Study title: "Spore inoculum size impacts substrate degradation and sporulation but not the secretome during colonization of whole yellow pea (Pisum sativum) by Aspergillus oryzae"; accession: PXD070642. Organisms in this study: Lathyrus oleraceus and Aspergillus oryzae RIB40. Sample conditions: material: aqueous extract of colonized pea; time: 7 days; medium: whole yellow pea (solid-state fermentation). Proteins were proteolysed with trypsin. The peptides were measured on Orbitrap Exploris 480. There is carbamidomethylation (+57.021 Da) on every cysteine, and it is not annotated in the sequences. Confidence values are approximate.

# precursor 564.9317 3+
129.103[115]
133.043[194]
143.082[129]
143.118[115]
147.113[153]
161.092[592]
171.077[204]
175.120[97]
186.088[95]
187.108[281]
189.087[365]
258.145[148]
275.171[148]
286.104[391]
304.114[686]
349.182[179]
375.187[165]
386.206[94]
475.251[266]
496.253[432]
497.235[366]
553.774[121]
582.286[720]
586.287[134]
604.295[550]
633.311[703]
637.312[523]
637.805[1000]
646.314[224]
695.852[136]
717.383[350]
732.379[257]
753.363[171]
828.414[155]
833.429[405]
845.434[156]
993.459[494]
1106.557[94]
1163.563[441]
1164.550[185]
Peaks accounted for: 129.103 (y1-H2O), 147.113 (y1), 258.145 (y2-NH3), 275.171 (y2), 386.206 (y3-H2O), 475.251 (y4), 586.287 (y5-H2O), 604.295 (y5), 717.383 (y6), 828.414 (y7-NH3), 845.434 (y7)
Peptide call: LW[+31.9898]DANSEQIEAEQK
Confidence: 35%
Next best: another sequence or form [65%]
Observed mass: 1691.773 Da